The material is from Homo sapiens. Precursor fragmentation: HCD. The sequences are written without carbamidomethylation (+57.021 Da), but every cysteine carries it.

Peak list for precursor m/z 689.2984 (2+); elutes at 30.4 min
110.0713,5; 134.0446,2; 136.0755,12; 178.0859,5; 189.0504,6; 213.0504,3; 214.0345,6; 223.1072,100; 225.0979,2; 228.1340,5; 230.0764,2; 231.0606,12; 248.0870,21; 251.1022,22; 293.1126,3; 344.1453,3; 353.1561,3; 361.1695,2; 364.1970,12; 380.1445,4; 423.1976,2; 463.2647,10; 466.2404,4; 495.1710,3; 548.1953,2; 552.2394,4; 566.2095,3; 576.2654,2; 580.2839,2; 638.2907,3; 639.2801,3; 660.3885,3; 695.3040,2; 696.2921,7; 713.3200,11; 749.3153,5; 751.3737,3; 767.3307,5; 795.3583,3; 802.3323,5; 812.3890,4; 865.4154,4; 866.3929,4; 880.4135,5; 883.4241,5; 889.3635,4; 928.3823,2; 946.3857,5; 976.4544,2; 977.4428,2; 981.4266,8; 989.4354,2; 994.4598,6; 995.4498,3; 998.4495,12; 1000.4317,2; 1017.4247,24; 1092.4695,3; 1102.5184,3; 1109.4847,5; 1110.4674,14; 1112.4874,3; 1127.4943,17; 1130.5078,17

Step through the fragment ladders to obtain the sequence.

A precursor at m/z 689.2984 with charge 2+ means a neutral mass of 1376.582 Da.

y ladder from the C-terminus, baseline water + proton = 19.018:
y1 134.0446: +115.0268 = D
y2 248.0870: +114.0424 = N
y3 361.1695: +113.0825 = L/I
y? 576.2654: +215.0959 = tentatively N + T, or Q + S, order unknown
y? 713.3200: +137.0546 = H
y? 812.3890: +99.0690 = V
y? 883.4241: +71.0351 = A
y? 998.4495: +115.0254 = D
y? 1127.4943: +129.0448 = E
Going from the last y ion to the whole peptide (MH+): 250.10 = tentatively S + Y, order unknown

Reading from the N-terminal end, the b series starts at a proton (1.007):
b2 251.1022: +250.0949 = tentatively S + Y, order unknown
b3 380.1445: +129.0423 = E
b4 495.1710: +115.0265 = D
b5 566.2095: +71.0385 = A
b7 802.3323: +236.1228 = tentatively H + V, order unknown
b8 889.3635: +87.0312 = S
b9 946.3857: +57.0222 = G
b10 1017.4247: +71.0390 = A
b11 1130.5078: +113.0831 = L/I
The last b ion falls 229.07 short of MH+ minus water, which corresponds to tentatively D + N, order unknown

Result: [gap 250.0949]EDAVHSGALND, incomplete where a mass is shown. L = Leu or Ile.

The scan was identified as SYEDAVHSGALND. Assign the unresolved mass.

250.0949 = SY (calculated 250.095)
The peptide's calculated mass is 1376.584 Da.

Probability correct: 0.99
Peaks accounted for:
- 223.1072: a2
- 1017.4247: b10
- 251.1022: b2
- 248.0870: y2
- 1127.4943: y11
- 1130.5078: b11
- 1110.4674: y11-NH3
- 998.4495: y10
- 231.0606: y2-NH3
- 136.0755: Y immonium
- 713.3200: y7
- 981.4266: y10-NH3
- 696.2921: y7-NH3
- 228.1340: LN internal
- 946.3857: b9
- 110.0713: H immonium
- 1109.4847: y11-H2O
- 883.4241: y9
- 802.3323: b7
- 866.3929: y9-NH3
- 812.3890: y8
- 865.4154: y9-H2O
- 380.1445: b3
- 889.3635: b8
- 353.1561: HSGA internal
- 795.3583: y8-NH3
- 566.2095: b5
- 344.1453: y3-NH3
- 1102.5184: a11
- 495.1710: b4
- 293.1126: YE internal
- 230.0764: y2-H2O
- 134.0446: y1
- 928.3823: b9-H2O
- 695.3040: y7-H2O
- 989.4354: a10
- 576.2654: y6
- 225.0979: HS internal
- 548.1953: b5-H2O
- 361.1695: y3
- 423.1976: DAVH internal